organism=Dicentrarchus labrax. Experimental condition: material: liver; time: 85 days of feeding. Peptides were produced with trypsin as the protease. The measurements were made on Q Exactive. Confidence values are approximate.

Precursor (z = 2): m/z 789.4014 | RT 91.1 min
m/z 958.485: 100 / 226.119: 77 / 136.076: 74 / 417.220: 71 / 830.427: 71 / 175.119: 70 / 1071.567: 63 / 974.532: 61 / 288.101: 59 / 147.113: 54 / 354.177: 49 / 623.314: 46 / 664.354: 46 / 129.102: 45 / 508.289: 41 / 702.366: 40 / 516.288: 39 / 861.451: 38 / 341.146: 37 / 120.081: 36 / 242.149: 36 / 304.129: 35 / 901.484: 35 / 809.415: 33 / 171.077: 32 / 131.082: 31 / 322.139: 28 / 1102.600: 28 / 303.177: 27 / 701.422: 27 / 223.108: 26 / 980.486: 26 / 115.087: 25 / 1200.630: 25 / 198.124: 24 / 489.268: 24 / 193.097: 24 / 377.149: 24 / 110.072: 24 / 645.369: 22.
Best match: YSPQQLC(+57.02)VLDNIK (near certain, 99%)
Modified residues: carbamidomethylation on C7
Mass error: -2.3 ppm
Explained intensity: 28%
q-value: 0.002
What each peak is:
  129.102 y1-H2O
  136.076 imm(Y)
  147.113 y1
  223.108 a2
  354.177 internal-PQQ
  489.268 y4
  664.354 y11++
  701.422 y6
  861.451 y7
  974.532 y8
  1102.600 y9